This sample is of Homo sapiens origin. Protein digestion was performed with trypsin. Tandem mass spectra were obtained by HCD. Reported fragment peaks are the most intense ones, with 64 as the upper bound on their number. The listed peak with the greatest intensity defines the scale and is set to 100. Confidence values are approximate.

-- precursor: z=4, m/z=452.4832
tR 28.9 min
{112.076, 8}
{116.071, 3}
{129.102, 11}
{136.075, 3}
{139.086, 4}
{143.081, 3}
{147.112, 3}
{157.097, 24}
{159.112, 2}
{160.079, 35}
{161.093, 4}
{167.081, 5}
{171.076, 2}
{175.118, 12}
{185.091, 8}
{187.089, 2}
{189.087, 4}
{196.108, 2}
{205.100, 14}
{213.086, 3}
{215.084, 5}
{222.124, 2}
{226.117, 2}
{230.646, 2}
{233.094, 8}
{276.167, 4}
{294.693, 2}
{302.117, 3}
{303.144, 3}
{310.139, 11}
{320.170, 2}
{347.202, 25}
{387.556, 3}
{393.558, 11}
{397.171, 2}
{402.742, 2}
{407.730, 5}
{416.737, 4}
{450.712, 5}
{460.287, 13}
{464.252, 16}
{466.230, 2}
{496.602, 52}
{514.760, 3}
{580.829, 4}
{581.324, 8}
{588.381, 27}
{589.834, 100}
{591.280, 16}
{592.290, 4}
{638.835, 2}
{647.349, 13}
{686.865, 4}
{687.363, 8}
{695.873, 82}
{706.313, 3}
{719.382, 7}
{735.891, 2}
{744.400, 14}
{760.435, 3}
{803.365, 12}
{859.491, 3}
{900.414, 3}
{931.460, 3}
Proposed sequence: MTSPPDYRVGDKIATR
Estimated confidence: 99%
Lower-ranked matches: -
Modified residues: none
Chemical formula: C77H127N23O25S
Theoretical neutral mass: 1805.9094 Da
Mass error: -3.2 ppm
Cleavages seen: 12 of 15
Order taken from the database: M1-T2, Y7-R8, G10-D11
Fragment ions:
  129.10 internal VG-CO
  136.08 imm(Y)
  157.10 internal VG
  161.09 internal TS-CO
  167.08 internal SP-H2O
  171.08 internal TS-H2O
  175.12 y1
  185.09 internal SP
  189.09 internal TS
  205.10 a2
  213.09 internal PD
  215.08 b2-H2O
  230.65 y4^2+
  233.09 b2
  276.17 y2
  294.69 y5^2+
  302.12 b3-H2O
  310.14 internal PPD
  320.17 internal YR
  347.20 y3
  393.56 y10^3+
  397.17 internal SPPD
  460.29 y4
  464.25 y12^3+
  496.60 y13^3+
  580.83 y10-H2O^2+
  581.32 y10-NH3^2+
  588.38 y5
  589.83 y10^2+
  638.84 y11-NH3^2+
  647.35 y11^2+
  686.87 y12-H2O^2+
  687.36 y12-NH3^2+
  695.87 y12^2+
  735.89 y13-NH3^2+
  744.40 y13^2+
  760.44 y7
  859.49 y8